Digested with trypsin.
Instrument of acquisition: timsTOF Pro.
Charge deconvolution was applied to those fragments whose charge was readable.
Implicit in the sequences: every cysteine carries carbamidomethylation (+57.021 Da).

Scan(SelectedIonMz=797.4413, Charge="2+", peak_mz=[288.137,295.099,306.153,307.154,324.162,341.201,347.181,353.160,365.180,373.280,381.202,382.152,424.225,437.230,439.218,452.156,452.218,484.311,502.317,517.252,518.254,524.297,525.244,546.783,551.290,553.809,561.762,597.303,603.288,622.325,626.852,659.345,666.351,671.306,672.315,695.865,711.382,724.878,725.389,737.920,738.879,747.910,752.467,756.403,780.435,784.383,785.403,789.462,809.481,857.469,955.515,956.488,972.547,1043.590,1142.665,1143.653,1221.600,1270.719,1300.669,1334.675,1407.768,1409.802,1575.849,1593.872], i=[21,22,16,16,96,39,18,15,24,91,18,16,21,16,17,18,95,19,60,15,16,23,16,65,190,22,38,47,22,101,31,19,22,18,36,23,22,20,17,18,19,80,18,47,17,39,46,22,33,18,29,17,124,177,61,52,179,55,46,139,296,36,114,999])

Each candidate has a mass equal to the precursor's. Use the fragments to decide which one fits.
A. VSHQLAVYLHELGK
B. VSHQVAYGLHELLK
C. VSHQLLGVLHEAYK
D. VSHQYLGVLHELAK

Candidate B, VSHQVAYGLHELLK. How many b and y ions match? 7 for A, 19 for B, 6 for C and 8 for D.

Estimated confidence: 0.99
Fragment ions: 306.153: b3-H2O, 324.162: b3, 373.280: y3, 452.218: b4, 484.311: y4-H2O, 502.317: y4, 546.783: b10^2+, 551.290: b5, 622.325: b6, 626.852: y11-H2O^2+, 659.345: b12-NH3^2+, 695.865: y12-NH3^2+, 747.910: y13^2+, 752.467: y6, 785.403: b7, 809.481: y7, 955.515: b9, 972.547: y8, 1043.590: y9, 1142.665: y10, 1221.600: b11, 1270.719: y11, 1334.675: b12, 1407.768: y12, 1593.872: parent